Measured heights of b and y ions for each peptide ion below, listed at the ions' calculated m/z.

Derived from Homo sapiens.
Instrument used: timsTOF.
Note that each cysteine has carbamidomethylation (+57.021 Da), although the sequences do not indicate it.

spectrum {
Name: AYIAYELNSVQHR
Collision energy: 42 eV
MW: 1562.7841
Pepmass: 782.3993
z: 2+
mass | relative abundance | Annotation
--- | --- | ---
348.192 | 100 | b3
419.229 | 10 | b4
440.236 | 37 | y3
539.305 | 51 | y4
582.292 | 65 | b5
626.337 | 47 | y5
711.335 | 14 | b6
740.380 | 48 | y6
853.464 | 46 | y7
982.506 | 21 | y8
1025.494 | 16 | b9
1145.570 | 39 | y9
1216.607 | 48 | y10
1329.691 | 4 | y11
}

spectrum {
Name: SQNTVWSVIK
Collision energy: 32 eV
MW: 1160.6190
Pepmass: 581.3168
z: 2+
mass | relative abundance | Annotation
--- | --- | ---
260.197 | 53 | y2
431.188 | 43 | b4
446.297 | 60 | y4
632.377 | 100 | y5
716.336 | 42 | b6
731.445 | 31 | y6
832.493 | 7 | y7
946.536 | 31 | y8
}

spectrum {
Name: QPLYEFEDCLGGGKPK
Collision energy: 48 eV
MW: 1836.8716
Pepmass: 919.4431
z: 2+
mass | relative abundance | Annotation
--- | --- | ---
244.166 | 44 | y2
486.303 | 93 | y5
656.409 | 53 | y7
816.440 | 26 | y8
931.467 | 100 | y9
1060.509 | 60 | y10
1207.578 | 27 | y11
1336.620 | 43 | y12
}

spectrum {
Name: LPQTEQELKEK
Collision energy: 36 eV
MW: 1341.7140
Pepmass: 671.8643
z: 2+
mass | relative abundance | Annotation
--- | --- | ---
440.250 | 58 | b4
517.334 | 100 | y4
646.377 | 84 | y5
697.352 | 48 | b6
774.436 | 79 | y6
826.394 | 31 | b7
939.478 | 55 | b8
1004.526 | 29 | y8
1067.573 | 60 | b9
1132.584 | 29 | y9
}

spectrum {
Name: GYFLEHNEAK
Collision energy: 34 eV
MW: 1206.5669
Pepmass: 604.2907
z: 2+
mass | relative abundance | Annotation
--- | --- | ---
221.092 | 53 | b2
368.160 | 51 | b3
461.235 | 78 | y4
481.245 | 67 | b4
598.294 | 31 | y5
727.337 | 100 | y6
840.421 | 61 | y7
987.489 | 58 | y8
}

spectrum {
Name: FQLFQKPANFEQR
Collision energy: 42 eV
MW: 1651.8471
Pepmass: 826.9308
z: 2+
mass | relative abundance | Annotation
--- | --- | ---
276.134 | 50 | b2
389.218 | 100 | b3
536.287 | 48 | b4
579.289 | 42 | y4
664.345 | 61 | b5
861.421 | 81 | y7
989.516 | 58 | y8
1117.575 | 42 | y9
}

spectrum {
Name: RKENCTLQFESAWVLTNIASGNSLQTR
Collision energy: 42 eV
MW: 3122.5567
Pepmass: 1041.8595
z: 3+
mass | relative abundance | Annotation
--- | --- | ---
404.225 | 43 | y3
604.341 | 75 | y5
688.320 | 60 | b5
732.849 | 52 | b12^2+
775.406 | 66 | y7
825.888 | 97 | b13^2+
862.438 | 48 | y8
931.965 | 100 | b15^2+
933.475 | 57 | y9
1039.510 | 64 | b17^2+
1096.052 | 36 | b18^2+
1160.602 | 21 | y11
1261.650 | 63 | y12
}

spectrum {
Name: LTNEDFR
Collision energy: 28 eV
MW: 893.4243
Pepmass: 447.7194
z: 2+
mass | relative abundance | Annotation
--- | --- | ---
322.187 | 17 | y2
437.214 | 25 | y3
566.257 | 25 | y4
680.300 | 100 | y5
781.348 | 99 | y6
}

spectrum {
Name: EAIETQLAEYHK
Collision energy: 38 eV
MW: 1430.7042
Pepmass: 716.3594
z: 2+
mass | relative abundance | Annotation
--- | --- | ---
443.214 | 30 | b4
447.235 | 60 | y3
576.278 | 64 | y4
647.315 | 51 | y5
672.320 | 36 | b6
760.399 | 26 | y6
785.404 | 35 | b7
888.457 | 100 | y7
989.505 | 51 | y8
1118.548 | 23 | y9
1231.632 | 28 | y10
}

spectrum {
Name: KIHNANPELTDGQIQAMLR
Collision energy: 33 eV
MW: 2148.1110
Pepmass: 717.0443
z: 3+
mass | relative abundance | Annotation
--- | --- | ---
366.215 | 86 | y6^2+
419.243 | 44 | y3
452.735 | 85 | b8^2+
490.281 | 16 | y4
509.277 | 65 | b9^2+
617.315 | 68 | b11^2+
618.339 | 46 | y5
678.368 | 27 | b6
709.855 | 100 | b13^2+
731.423 | 65 | y6
766.397 | 27 | b14^2+
793.404 | 63 | y14^2+
859.482 | 37 | y7
904.464 | 40 | b8
916.503 | 40 | y8
1031.530 | 40 | y9
}

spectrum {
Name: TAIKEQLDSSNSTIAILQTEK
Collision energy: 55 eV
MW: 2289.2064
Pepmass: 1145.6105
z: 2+
mass | relative abundance | Annotation
--- | --- | ---
414.271 | 61 | b4
505.262 | 46 | y4
543.314 | 46 | b5
618.346 | 75 | y5
731.430 | 100 | y6
784.456 | 70 | b7
802.467 | 46 | y7
899.483 | 65 | b8
1016.599 | 28 | y9
1073.547 | 38 | b10
1274.622 | 17 | b12
1304.706 | 8 | y12
}

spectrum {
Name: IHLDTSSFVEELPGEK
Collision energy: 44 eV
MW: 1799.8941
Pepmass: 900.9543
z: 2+
mass | relative abundance | Annotation
--- | --- | ---
251.150 | 37 | b2
364.234 | 49 | b3
430.230 | 44 | y4
479.261 | 27 | b4
580.309 | 50 | b5
672.356 | 100 | y6
801.399 | 39 | y7
900.467 | 36 | y8
901.441 | 62 | b8
1129.552 | 6 | b10
1134.568 | 14 | y10
1221.600 | 25 | y11
1258.595 | 15 | b11
1371.679 | 16 | b12
1550.758 | 32 | y14
}

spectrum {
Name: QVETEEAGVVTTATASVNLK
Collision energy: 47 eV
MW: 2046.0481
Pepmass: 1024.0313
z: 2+
mass | relative abundance | Annotation
--- | --- | ---
357.177 | 57 | b3
374.240 | 39 | y3
473.308 | 76 | y4
560.340 | 44 | y5
587.267 | 74 | b5
631.377 | 79 | y6
716.310 | 50 | b6
732.425 | 49 | y7
787.347 | 82 | b7
803.462 | 22 | y8
844.368 | 37 | b8
904.510 | 89 | y9
943.437 | 66 | b9
1005.557 | 100 | y10
1042.505 | 58 | b10
1104.626 | 79 | y11
1260.716 | 48 | y13
}

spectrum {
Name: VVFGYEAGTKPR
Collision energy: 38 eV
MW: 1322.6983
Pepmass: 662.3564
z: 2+
mass | relative abundance | Annotation
--- | --- | ---
272.172 | 57 | y2
400.267 | 36 | y3
403.234 | 50 | b4
501.314 | 40 | y4
558.336 | 52 | y5
566.297 | 18 | b5
629.373 | 56 | y6
758.416 | 100 | y7
921.479 | 62 | y8
924.446 | 28 | b9
978.500 | 60 | y9
1125.569 | 5 | y10
}